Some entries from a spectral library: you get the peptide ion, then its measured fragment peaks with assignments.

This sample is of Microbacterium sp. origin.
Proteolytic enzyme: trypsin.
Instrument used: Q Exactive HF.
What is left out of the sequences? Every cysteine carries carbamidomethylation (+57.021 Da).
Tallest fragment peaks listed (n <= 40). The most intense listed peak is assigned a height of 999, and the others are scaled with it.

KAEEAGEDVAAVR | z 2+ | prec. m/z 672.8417
101.11 69 a1
129.10 999
155.12 68
175.12 315 y1
182.13 50 b2-H2O
200.14 165 b2
201.09 68 AE internal
212.85 66
311.17 65 b3-H2O
329.18 164 b3
416.26 50 y4
440.21 65 b4-H2O
458.22 41 b4
501.27 37
515.33 332 y5
630.36 162 y6
816.42 609 y8
830.35 73 b8
887.46 531 y9
1016.50 400 y10
1071.48 41 b11
1127.54 49 y11-H2O
1145.55 546 y11
1216.58 772 y12
Est. probability: 99%

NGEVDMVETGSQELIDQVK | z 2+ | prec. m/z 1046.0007
155.04 89 b2-NH3
172.07 539 b2
283.10 63 b3-H2O
284.09 93 b3-NH3
301.11 999 b3
346.14 100 VDM internal
357.21 74 y3-NH3
374.24 88 y3
400.18 100 b4
489.26 423 y4
497.20 66 b5-H2O
515.21 125 b5
602.35 103 y5
629.23 120 b6-NH3
715.44 235 y6
727.31 70 b7-H2O
1060.58 108
1116.59 319 y10
1117.59 358 y10 isotope
1217.63 416 y11
1218.63 449 y11 isotope
1329.67 120 y12-NH3
1346.68 487 y12
1347.67 718 y12 isotope
1445.74 209 y13
1446.76 458
1577.78 84
1691.81 93 y15
1692.83 439
Est. probability: 99%

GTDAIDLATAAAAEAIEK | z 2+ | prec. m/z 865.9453
179.41 248
195.72 240
227.10 782
274.10 321 b3
345.14 999 b4
731.39 296 y7
802.43 368 y8
873.46 302 y9
974.51 809 y10
1045.55 832 y11
1148.57 261
1158.63 285 y12
1273.65 862 y13
Est. probability: 99%

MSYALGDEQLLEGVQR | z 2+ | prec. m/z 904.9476
136.08 287 imm. Y
152.49 14
175.12 59 y1
185.13 21 AL internal
191.08 21 a2
201.07 21 b2-H2O
207.11 21 YA-CO internal
219.08 65 b2
235.11 57 YA internal
251.10 68 SY internal
286.15 17
302.55 24
303.18 84 y2
322.14 186 SYA internal
364.13 284 b3-H2O
382.14 157 b3
402.25 21 y3
417.21 44
425.19 59 a4
435.22 59 SYAL internal
453.18 187 b4
459.27 288 y4
521.24 30
538.27 48
543.24 16
548.25 22 b5-H2O
588.31 184 y5
701.39 171 y6
814.48 151 y7
925.50 29
942.54 163 y8
1053.56 46 y9-H2O
1071.58 203 y9
1186.61 199 y10
1225.63 26 y11-H2O
1226.58 18
1243.63 999 y11
1244.61 87
1356.71 335 y12
1427.75 146 y13
Est. probability: 99%

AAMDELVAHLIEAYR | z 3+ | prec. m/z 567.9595
127.09 91
143.08 619 b2
217.08 103 DE-CO internal
229.10 118
245.08 329 DE internal
247.07 452 MD internal
358.16 338 DEL internal
376.12 180 MDE internal
409.22 149 y3
486.77 113 y8++
538.26 192 y4
651.35 485 y5
764.43 646 y6
901.49 496 y7
972.53 999 y8
1071.59 406 y9
Est. probability: 99%